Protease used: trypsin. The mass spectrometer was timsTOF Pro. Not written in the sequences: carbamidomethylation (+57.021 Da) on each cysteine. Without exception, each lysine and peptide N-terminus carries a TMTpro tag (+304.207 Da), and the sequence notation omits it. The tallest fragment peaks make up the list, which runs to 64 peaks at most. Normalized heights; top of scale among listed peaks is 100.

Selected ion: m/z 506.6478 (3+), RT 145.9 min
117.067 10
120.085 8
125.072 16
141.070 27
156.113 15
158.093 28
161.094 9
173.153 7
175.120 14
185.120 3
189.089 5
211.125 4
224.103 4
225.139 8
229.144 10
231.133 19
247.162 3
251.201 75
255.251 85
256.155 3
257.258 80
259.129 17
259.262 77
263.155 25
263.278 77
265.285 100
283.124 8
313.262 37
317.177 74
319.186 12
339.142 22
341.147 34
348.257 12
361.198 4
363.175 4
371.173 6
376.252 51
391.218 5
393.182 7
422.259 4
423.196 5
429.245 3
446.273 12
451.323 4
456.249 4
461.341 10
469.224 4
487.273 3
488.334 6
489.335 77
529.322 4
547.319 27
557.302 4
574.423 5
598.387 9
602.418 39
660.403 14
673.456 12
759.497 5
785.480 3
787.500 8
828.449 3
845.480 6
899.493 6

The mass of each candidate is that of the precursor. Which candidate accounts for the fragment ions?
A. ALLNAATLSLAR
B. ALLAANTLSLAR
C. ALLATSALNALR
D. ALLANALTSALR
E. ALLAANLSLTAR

Option: D; peptide: ALLANALTSALR.

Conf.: 99%
Annotation:
y1-NH3	158.093
y1	175.120
a1	348.257
b1	376.252
y4-NH3	429.245
y4	446.273
a2	461.341
b2	489.335
y5	547.319
a3	574.423
b3	602.418
y6	660.403
b4	673.456
b5	787.500
y8-NH3	828.449
y8	845.480
y9-NH3	899.493